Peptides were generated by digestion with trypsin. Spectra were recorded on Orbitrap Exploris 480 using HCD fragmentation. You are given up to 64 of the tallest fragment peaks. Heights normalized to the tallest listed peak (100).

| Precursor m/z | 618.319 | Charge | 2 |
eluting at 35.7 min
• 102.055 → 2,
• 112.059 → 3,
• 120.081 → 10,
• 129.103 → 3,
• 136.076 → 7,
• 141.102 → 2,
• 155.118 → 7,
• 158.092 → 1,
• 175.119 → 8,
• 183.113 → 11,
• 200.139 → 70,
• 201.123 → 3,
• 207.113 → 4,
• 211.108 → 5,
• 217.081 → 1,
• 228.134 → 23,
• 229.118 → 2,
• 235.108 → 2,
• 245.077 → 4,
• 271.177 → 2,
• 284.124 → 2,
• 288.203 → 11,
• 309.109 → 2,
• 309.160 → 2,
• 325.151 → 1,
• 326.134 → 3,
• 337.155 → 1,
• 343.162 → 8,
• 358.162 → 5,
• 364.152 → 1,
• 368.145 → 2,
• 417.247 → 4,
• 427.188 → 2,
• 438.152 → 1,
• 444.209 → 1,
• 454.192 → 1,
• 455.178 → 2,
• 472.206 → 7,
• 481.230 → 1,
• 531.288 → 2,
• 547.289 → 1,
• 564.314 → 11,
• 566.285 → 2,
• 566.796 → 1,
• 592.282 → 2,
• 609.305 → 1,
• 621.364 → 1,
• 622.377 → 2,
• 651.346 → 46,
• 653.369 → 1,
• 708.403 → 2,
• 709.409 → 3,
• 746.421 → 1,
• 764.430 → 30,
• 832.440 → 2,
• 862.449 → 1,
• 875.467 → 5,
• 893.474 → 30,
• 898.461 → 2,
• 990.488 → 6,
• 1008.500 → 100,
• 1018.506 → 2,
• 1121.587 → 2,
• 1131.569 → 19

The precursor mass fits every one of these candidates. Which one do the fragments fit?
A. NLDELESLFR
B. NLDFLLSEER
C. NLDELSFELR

(C)
The matched b and y ions number 9 for A, 6 for B and 12 for C.

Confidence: confident, 99%
Identified fragments: 102.055 immonium E | 120.081 immonium F | 158.092 y1-NH3 | 175.119 y1 | 183.113 int LS-H2O | 200.139 a2 | 201.123 int LS | 207.113 int SF-CO | 211.108 b2-NH3 | 217.081 int DE-CO | 228.134 b2 | 229.118 int LD | 235.108 int SF | 245.077 int DE | 271.177 y2-NH3 | 288.203 y2 | 325.151 b3-H2O | 326.134 b3-NH3 | 343.162 b3 | 358.162 int LDE | 364.152 int SFE | 417.247 y3 | 444.209 a4 | 454.192 b4-H2O | 455.178 b4-NH3 | 472.206 b4 | 547.289 y4-NH3 | 564.314 y4 | 651.346 y5 | 746.421 y6-H2O | 764.430 y6 | 875.467 y7-H2O | 893.474 y7 | 990.488 y8-H2O | 1008.500 y8 | 1121.587 y9